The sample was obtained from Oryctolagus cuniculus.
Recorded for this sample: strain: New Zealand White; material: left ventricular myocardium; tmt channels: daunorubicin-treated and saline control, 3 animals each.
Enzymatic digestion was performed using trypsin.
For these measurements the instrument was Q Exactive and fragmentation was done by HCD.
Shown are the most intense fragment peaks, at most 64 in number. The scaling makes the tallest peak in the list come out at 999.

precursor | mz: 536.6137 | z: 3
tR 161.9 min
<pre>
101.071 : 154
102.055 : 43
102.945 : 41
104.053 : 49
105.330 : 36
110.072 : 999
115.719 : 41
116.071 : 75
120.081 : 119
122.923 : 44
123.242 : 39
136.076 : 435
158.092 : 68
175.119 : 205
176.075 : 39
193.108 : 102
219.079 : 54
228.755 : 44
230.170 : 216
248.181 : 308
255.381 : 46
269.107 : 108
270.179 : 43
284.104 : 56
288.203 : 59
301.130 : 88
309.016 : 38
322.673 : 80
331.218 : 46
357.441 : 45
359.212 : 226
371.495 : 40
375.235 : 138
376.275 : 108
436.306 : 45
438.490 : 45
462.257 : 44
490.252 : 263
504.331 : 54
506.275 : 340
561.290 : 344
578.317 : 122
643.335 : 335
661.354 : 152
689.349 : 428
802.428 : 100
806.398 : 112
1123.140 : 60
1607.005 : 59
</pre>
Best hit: [TMT6plex]-EMAQLYHMSLR
How sure: 0.99
PTMs: a TMT 6/10/11-plex tag on the N-terminus | Molecular formula: C67[13C]4H115N18[15N]O19S2 | Monoisotopic mass: 1606.8163 Da | Intensity explained: 74% | Backbone bonds with an ion: 10 of 10 | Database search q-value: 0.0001 | From protein: LIM domain binding 3 (LDB3, A0A5F9D453) | Position in protein: 193-203 | Measured neutral mass: 1606.819 Da
Annotation:
| m/z | ion |
|---|---|
| 175.119 | y1 |
| 288.203 | y2 |
| 375.235 | y3 |
| 506.275 | y4 |
| 643.335 | y5 |
| 806.398 | y6 |
| 359.212 | b1 |
| 490.252 | b2 |
| 561.290 | b3 |
| 689.349 | b4 |
| 802.428 | b5 |
| 158.092 | y1-17 |
| 331.218 | a1 |
| 462.257 | a2 |
| 661.354 | a4 |
| 219.079 | internal MS |
| 269.107 | internal HM |
| 301.130 | internal YH |
| 101.071 | immonium Q |
| 102.055 | immonium E |
| 104.053 | immonium M |
| 110.072 | immonium H |
| 136.076 | immonium Y |
| 230.170 | whole tag |